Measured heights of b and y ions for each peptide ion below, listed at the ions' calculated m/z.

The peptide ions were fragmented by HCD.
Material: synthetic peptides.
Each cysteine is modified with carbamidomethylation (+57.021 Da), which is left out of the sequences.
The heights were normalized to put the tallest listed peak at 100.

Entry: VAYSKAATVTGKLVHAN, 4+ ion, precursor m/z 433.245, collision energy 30
1110.63 -- 6 <y11>
938.54 -- 7 <y9>
839.47 -- 50 <y8>
792.43 -- 11 <b8>
738.43 -- 45 <y7>
698.90 -- 48 <y14++>
681.40 -- 15 <y6>
655.38 -- 30 <y13++>
645.87 -- 10 <b13++>
591.34 -- 41 <y12++>
555.82 -- 19 <y11++>
553.31 -- 32 <y5>
544.30 -- 90 <y16+++>
520.62 -- 60 <y15+++>
520.30 -- 14 <y10++>
469.77 -- 15 <y9++>
466.27 -- 24 <y14+++>
440.23 -- 24 <y4>
437.26 -- 16 <y13+++>
420.24 -- 37 <y8++>
369.72 -- 11 <y7++>
347.20 -- 8 <y10+++>
341.21 -- 6 <y6++>
341.16 -- 55 <y3>
204.10 -- 36 <y2>
171.11 -- 53 <b2>
133.06 -- 100 <y1>

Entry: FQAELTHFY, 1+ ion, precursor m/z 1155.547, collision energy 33
974.47 -- 45 <b8>
880.42 -- 16 <y7>
827.40 -- 54 <b7>
809.38 -- 51 <y6>
690.35 -- 17 <b6>
680.34 -- 18 <y5>
589.30 -- 14 <b5>
567.26 -- 40 <y4>
476.21 -- 29 <b4>
466.21 -- 100 <y3>
347.17 -- 29 <b3>
329.15 -- 25 <y2>
276.13 -- 44 <b2>

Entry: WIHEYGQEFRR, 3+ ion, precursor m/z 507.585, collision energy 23
1043.46 -- 1 <b8>
667.83 -- 11 <y10++>
611.29 -- 100 <y9++>
566.27 -- 1 <b4>
542.76 -- 15 <y8++>
478.24 -- 7 <y7++>
437.23 -- 5 <b3>
396.71 -- 1 <y6++>
300.17 -- 8 <b2>
239.65 -- 3 <y3++>
175.12 -- 1 <y1>